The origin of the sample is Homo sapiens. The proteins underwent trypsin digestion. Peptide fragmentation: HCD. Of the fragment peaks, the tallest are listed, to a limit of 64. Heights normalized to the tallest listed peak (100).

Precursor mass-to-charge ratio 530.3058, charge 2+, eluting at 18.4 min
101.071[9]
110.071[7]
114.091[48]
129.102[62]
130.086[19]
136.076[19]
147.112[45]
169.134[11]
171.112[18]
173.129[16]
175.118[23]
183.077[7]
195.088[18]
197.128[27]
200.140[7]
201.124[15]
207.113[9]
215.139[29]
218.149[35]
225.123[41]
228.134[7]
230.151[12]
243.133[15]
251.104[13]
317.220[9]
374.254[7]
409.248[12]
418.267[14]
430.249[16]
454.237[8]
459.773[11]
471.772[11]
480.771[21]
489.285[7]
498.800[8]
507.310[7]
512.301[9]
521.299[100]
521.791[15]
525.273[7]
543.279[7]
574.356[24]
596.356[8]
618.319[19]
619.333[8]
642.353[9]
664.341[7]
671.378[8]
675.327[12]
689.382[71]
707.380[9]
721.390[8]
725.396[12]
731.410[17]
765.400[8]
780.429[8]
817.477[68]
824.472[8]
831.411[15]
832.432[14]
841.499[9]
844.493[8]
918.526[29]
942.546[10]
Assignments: 114.09 [a1] | 129.10 [y1-H2O] | 130.09 [y1-NH3] | 147.11 [y1] | 171.11 [int. VA] | 200.14 [y2-H2O] | 201.12 [y2-NH3] | 215.14 [a2] | 218.15 [y2] | 225.12 [b2-H2O] | 230.15 [int. TK] | 243.13 [b2] | 317.22 [y3] | 409.25 [y8(2+)] | 418.27 [y4] | 459.77 [y9(2+)] | 521.30 [precursor-H2O(2+)] | 521.79 [precursor-NH3(2+)] | 525.27 [b5-H2O] | 543.28 [b5] | 574.36 [y6] | 642.35 [b6] | 671.38 [y7-H2O] | 689.38 [y7] | 725.40 [b7-H2O] | 817.48 [y8] | 918.53 [y9]
Best hit: [+42.0106]-VTKDGVTVAK 0.99
Modified residues: acetylation on the N-terminus
Intensity explained: 63%
Bond coverage: 9 of 9
Protein: 60 kDa heat shock protein, mitochondrial (HSPD1, P10809)
Observed mass: 1058.597 Da